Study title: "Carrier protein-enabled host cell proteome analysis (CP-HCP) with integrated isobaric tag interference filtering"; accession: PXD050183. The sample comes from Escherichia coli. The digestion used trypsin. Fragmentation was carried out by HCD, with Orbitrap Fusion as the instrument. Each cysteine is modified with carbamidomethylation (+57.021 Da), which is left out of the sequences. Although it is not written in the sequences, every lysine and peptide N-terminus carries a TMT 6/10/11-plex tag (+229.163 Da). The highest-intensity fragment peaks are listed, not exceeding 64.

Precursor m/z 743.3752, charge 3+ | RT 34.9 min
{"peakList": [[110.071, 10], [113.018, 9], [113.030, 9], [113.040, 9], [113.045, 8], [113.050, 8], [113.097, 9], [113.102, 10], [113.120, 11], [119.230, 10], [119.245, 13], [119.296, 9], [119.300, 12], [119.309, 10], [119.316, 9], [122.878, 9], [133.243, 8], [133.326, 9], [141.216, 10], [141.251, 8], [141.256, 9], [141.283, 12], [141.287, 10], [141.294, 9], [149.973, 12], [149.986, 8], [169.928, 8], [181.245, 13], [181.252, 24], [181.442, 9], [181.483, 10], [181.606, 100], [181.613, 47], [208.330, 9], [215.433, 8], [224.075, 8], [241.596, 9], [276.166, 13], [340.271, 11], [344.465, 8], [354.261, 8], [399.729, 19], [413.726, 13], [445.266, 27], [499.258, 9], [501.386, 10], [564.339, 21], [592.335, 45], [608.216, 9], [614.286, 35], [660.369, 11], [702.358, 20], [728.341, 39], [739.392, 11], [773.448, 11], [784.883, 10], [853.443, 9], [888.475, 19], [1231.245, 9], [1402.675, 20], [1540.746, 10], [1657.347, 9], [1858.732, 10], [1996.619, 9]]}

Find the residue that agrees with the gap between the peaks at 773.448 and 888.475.
A difference of 115.027 is observed; it matches aspartate (D), residue mass 115.027.

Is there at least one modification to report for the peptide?
No reportable modification.

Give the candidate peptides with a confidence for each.
1. TNFPHGNDDIDIALAETR - 99%

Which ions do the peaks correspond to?
- y2, 276.166
- y6, 660.369
- y7, 773.448
- y8, 888.475
- y13, 1402.675
- b2, 445.266
- b3, 592.335
- b5 2+, 413.726
- b7 2+, 499.258
- b9 2+, 614.286
- b11 2+, 728.341
- b12 2+, 784.883
- a3, 564.339
- H immonium, 110.071

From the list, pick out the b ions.
b2, b3, b5, b7, b9, b11 and b12.